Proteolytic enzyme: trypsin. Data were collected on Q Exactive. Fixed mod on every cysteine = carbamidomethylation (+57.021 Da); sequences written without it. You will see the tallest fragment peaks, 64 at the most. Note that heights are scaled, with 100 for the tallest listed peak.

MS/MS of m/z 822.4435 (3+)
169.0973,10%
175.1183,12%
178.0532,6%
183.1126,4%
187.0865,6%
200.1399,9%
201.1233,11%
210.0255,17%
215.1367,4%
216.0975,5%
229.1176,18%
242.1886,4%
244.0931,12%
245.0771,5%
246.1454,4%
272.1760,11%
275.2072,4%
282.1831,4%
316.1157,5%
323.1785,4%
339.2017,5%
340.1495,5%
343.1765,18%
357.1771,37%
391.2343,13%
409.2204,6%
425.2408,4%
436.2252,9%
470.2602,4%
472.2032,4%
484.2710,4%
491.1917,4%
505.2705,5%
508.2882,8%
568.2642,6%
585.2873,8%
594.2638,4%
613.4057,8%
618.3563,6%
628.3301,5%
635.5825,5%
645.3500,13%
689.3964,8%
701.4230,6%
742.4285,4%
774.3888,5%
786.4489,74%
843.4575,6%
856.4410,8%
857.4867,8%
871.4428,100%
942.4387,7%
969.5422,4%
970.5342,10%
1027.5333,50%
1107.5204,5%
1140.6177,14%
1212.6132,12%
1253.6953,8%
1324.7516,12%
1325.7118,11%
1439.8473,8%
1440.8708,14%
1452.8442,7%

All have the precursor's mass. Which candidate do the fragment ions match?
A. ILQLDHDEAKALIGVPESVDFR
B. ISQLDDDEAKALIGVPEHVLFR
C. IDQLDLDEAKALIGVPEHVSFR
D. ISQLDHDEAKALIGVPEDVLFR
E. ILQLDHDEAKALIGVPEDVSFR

C - IDQLDLDEAKALIGVPEHVSFR. The counts of b and y ions that match are 2 for A, 2 for B, 20 for C, 2 for D and 4 for E.

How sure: high, 99%
Explained peaks: 175.1183 [y1], 200.1399 [int. AK], 201.1233 [a2], 216.0975 [int. DQ-CO], 229.1176 [b2], 244.0931 [int. DQ], 245.0771 [int. DE], 316.1157 [int. DEA], 323.1785 [y5^2+], 340.1495 [b3-NH3], 357.1771 [b3], 409.2204 [y3], 436.2252 [y7^2+], 470.2602 [b4], 472.2032 [int. DQLD], 505.2705 [y9-H2O^2+], 508.2882 [y4], 568.2642 [b5-NH3], 585.2873 [b5], 618.3563 [y11-H2O^2+], 628.3301 [y5-NH3], 645.3500 [y5], 774.3888 [y6], 871.4428 [y7], 942.4387 [b8], 1027.5333 [y9], 1140.6177 [y10], 1212.6132 [b11], 1253.6953 [y11], 1324.7516 [y12], 1325.7118 [b12], 1452.8442 [y13]